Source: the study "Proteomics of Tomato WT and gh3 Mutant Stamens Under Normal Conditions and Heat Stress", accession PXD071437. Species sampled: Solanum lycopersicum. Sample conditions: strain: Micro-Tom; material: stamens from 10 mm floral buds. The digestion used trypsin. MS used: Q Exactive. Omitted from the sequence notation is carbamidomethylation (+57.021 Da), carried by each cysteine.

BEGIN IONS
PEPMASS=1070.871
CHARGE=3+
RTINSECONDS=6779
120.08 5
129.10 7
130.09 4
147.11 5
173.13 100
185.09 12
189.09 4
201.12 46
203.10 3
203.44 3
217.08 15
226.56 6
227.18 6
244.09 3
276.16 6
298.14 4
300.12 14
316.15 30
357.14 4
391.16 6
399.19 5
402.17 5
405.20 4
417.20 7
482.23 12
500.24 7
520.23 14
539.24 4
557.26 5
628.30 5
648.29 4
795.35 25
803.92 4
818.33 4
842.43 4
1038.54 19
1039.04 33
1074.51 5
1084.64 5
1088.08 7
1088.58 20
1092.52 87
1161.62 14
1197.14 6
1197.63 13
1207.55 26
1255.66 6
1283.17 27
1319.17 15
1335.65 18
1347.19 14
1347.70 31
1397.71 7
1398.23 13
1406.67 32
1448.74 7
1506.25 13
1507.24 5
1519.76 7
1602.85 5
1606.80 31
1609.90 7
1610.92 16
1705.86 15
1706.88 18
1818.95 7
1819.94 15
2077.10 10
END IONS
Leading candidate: TVDTTGAGDAFVGSLLVSIAKDPSIFQDEEK
Confidence in the match: near certain, 99%
Explained intensity: 81%; Backbone bonds with an ion: 23 of 30; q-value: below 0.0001; From protein: Fructokinase-2 (LOC101261091, A0A3Q7IVX9); Location: 254-284; Species: Solanum lycopersicum
Annotation: immonium F at 120.08; y1-H2O at 129.10; y1-NH3 at 130.09; y1 at 147.11; a2 at 173.13; PS internal at 185.09; DT-CO internal at 189.09; b2 at 201.12; y3++ at 203.10; DT internal at 217.08; LL internal at 227.18; QD internal at 244.09; y2 at 276.16; b3-H2O at 298.14; DPS internal at 300.12; b3 at 316.15; FQD internal at 391.16; b4-H2O at 399.19; y3 at 405.20; b4 at 417.20; b5-H2O at 500.24; y4 at 520.23; b6-H2O at 557.26; b7-H2O at 628.30; y5 at 648.29; y6 at 795.35; y19++ at 1038.54; y19++ isotope at 1039.04; y9-H2O at 1074.51; y20++ at 1088.08; y9 at 1092.52; y21++ at 1161.62; y22++ at 1197.14; y22++ isotope at 1197.63; y10 at 1207.55; y24++ at 1283.17; y11 at 1335.65; y26++ at 1347.19; y26++ isotope at 1347.70; y27++ at 1397.71; y12 at 1406.67; y13 at 1519.76; y14 at 1606.80; y15 at 1705.86; y15 isotope at 1706.88; y16 at 1818.95